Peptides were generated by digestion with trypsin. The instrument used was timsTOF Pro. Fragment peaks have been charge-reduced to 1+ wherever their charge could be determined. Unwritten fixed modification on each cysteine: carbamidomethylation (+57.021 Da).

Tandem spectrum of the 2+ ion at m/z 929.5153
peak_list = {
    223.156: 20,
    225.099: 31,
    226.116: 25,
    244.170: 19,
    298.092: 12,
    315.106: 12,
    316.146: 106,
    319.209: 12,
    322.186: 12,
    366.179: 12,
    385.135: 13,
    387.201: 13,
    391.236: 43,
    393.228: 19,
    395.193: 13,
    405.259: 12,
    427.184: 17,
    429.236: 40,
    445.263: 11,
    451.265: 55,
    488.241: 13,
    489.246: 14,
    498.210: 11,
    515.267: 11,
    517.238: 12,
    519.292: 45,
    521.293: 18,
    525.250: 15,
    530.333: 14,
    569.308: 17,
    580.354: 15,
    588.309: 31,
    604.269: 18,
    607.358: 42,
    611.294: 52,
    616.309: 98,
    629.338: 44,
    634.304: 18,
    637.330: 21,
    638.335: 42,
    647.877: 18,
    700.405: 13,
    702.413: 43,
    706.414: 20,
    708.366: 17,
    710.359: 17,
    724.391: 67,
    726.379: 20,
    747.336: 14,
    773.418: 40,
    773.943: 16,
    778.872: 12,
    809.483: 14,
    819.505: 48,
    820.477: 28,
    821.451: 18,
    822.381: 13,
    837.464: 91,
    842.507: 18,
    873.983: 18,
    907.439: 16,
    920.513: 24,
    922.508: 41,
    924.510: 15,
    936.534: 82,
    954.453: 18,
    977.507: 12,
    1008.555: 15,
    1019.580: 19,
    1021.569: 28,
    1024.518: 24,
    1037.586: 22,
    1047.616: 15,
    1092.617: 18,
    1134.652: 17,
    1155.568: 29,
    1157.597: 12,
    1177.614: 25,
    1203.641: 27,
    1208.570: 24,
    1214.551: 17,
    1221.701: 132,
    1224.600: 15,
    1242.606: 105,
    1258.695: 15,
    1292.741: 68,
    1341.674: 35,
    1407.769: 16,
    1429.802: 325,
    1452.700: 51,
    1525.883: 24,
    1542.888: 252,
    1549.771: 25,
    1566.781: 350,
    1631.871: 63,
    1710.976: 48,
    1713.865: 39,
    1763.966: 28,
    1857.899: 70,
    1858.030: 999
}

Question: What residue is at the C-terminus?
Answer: That is glutamate (E).

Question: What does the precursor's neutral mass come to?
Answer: 1857.016 Da [(m/z − 1.00728) × 2].

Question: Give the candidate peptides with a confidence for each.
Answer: {"LLSHCLLVTLAAHLPAE": "high"}

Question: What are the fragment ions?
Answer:
| m/z | ion |
|---|---|
| 316.146 | y3 |
| 429.236 | y4 |
| 637.330 | y6 |
| 708.366 | y7 |
| 821.451 | y8 |
| 922.508 | y9 |
| 1021.569 | y10 |
| 1134.652 | y11 |
| 1407.769 | y13 |
| 1631.871 | y15 |
| 451.265 | b4 |
| 611.294 | b5 |
| 724.391 | b6 |
| 837.464 | b7 |
| 936.534 | b8 |
| 1037.586 | b9 |
| 519.292 | b9++ |
| 1221.701 | b11 |
| 1292.741 | b12 |
| 1429.802 | b13 |
| 1542.888 | b14 |
| 820.477 | b15++ |
| 1710.976 | b16 |
| 1019.580 | b9-H2O |
| 920.513 | prec-H2O++ |
| 1858.030 | prec |
| 322.186 | int(AHL) |
| 393.228 | int(LAAH) |
| 498.210 | int(LSHC) |